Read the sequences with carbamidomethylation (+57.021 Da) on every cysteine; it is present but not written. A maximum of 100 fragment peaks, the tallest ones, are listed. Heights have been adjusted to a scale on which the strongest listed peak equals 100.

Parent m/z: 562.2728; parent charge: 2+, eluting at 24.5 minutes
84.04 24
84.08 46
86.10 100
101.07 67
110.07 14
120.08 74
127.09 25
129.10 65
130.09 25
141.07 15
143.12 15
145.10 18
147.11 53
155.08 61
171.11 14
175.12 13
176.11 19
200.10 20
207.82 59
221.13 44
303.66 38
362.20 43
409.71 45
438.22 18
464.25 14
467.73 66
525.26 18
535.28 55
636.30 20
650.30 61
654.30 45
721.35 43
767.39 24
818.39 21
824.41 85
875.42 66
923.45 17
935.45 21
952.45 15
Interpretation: FTGPADATTSR, 99%
Mods: none; Bonds covered: 7 of 10; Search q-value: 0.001
Fragment assignments:
- immonium F, 120.08
- y1, 175.12
- a2, 221.13
- y8 2+, 409.71
- y9 2+, 438.22
- y4, 464.25
- y5, 535.28
- y6, 650.30
- y7, 721.35
- y8, 818.39
- y9, 875.42
Probably mixed in: ATQGLEYSGAK (2+, m/z 562.78): y1 147.11, y4 362.20, y5 525.26, y7 767.39, y8 824.41

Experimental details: The sample was sourced from Burkholderia sp. H5.7(2011). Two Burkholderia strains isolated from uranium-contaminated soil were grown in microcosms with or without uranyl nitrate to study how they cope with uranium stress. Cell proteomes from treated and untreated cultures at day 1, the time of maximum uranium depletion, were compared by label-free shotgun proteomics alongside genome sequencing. Cell pellets lysed in SDS buffer with freeze-thaw and bead beating; SDS-PAGE lanes cut into four sections, in-gel trypsin digestion; nanoLC C18 60 min gradient, Q Exactive HF data-dependent MS/MS; three technical replicates. Sample details: strain: SRS-46; genome: SAMN08567954; material: cells; treatment: untreated (no uranium); dose: 0 µM uranium; time: 1 day; medium: 4 M medium with 0.04% yeast extract. The protein sample was treated with trypsin for digestion.